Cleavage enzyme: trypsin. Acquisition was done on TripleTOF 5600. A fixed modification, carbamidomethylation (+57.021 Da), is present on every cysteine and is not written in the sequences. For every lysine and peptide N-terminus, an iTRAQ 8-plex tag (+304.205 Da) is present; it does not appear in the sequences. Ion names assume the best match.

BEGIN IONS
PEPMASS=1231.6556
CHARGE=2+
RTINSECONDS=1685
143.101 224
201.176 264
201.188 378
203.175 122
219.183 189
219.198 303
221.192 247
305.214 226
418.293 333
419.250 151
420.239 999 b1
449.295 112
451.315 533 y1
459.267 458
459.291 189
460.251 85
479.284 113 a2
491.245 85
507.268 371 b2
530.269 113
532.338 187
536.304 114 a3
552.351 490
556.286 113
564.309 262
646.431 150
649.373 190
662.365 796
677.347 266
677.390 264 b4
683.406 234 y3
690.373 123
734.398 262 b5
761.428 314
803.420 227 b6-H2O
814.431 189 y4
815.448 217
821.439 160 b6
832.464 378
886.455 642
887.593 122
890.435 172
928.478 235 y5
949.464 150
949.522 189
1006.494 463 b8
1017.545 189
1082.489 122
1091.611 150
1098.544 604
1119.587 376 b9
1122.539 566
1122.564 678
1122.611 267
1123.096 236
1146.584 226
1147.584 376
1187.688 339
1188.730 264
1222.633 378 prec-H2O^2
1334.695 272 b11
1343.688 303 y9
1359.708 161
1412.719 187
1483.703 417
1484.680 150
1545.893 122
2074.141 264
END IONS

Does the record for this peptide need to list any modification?
No reportable modification.

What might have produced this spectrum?
1. DSGIGSQGITNSINMMTK, very high, 99%

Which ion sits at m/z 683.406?
Identity of m/z 683.406: y3 - the last 3 residues (MTK), charge 1+.